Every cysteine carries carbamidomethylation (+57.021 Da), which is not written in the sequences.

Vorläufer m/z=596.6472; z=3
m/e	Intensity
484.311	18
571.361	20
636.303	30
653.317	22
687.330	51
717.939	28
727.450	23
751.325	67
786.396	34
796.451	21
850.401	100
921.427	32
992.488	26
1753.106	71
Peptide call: VLVTAPTNAAVDNM[+15.9949]VEK, 0.90
Elemental formula: C76H130N20O27S | Theoretical neutral mass: 1786.9135 Da | Cleavages seen: 6 of 16 | Measured neutral mass: 1786.920 Da | Residues the ladder does not order: V1-A5, P6-N8, N13-K17
Peak annotations: 636.303 y5, 751.325 y6, 850.401 y7, 921.427 y8, 992.488 y9, 484.311 b5, 796.451 b8, 687.330 y6-CH4SO, 786.396 y7-CH4SO

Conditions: This one is from Arabidopsis thaliana. The study asks how loss of ABC1 atypical kinases changes the protein composition of chloroplast plastoglobules and thylakoids in Arabidopsis. Wild type and null mutants abc1k1, abc1k3 and abc1k6 were grown on soil, and plastoglobule and thylakoid proteins were separated on two gels (biological replicates). Each lane was cut into gel slices and analysed by label-free LC-MS/MS. Sample conditions: strain: Col-0; time: 2.5 weeks growth; medium: soil, 16 hour photoperiod. The sample was digested using trypsin. Instrument: Q Exactive.